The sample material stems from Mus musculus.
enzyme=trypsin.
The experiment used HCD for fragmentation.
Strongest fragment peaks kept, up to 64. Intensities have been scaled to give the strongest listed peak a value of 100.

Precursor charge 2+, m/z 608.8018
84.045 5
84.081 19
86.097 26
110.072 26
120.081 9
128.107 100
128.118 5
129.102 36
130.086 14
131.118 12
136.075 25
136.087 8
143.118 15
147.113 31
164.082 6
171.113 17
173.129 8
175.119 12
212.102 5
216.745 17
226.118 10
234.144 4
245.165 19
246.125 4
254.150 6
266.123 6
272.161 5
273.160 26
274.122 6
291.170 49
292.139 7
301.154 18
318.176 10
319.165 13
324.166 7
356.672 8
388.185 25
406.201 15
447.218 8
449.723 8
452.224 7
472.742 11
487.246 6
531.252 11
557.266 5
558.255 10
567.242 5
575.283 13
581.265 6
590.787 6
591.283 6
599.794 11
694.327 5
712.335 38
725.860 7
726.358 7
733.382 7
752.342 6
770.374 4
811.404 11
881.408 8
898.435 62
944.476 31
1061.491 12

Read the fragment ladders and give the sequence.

In neutral form, the 2+ precursor at m/z 608.8018 has a mass of 1215.589 Da.

Beginning at water plus a proton (19.018), read the y ions from the C-terminus:
y1 147.113: +128.095 = K
y3 318.176: +171.063 = possibly G + N (order not shown)
y4 447.218: +129.042 = E
y5 575.283: +128.065 = Q
y6 712.335: +137.052 = H
y7 811.404: +99.069 = V
y8 898.435: +87.031 = S
y9 1061.491: +163.056 = Y
Mass difference, last y ion to MH+: 155.11 = L/I with the terminal +42.01

Reading the b ions from the N-terminus, with a proton (1.007) as the start:
b 319.165: +318.158 = residues left unassigned
b 406.201: +87.036 = S
b 770.374: +364.173 = residues left unassigned

Sequence with mass gaps: [Acetyl]-LYSVHQE<gap 171.063>K. I and L are not distinguished.

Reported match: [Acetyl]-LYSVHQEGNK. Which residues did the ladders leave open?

171.063 = GN (calculated 171.064)
The peptide's calculated mass is 1215.588 Da.

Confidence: 0.85
Ion assignments: 147.113 = y1 +K | 318.176 = y3 +GN | 447.218 = y4 +E | 575.283 = y5 +Q | 712.335 = y6 +H | 356.672 = y6 2+ | 811.404 = y7 +V | 898.435 = y8 +S | 449.723 = y8 2+ | 1061.491 = y9 +Y | 531.252 = y9 2+ | 319.165 = b2 +[Acetyl]-LY | 406.201 = b3 +S | 770.374 = b6 +VHQ | 129.102 = y1-H2O | 130.086 = y1-NH3 | 557.266 = y5-H2O | 558.255 = y5-NH3 | 694.327 = y6-H2O | 301.154 = b2-H2O | 388.185 = b3-H2O | 881.408 = b7-H2O | 128.107 = a1 | 291.170 = a2 | 599.794 = p-H2O 2+ | 266.123 = int(HQ) | 324.166 = int(SVH) | 452.224 = int(SVHQ) | 84.045 = E-H2O immonium | 84.081 = K-NH3 immonium | 86.097 = L/I immonium | 110.072 = H immonium | 136.075 = Y immonium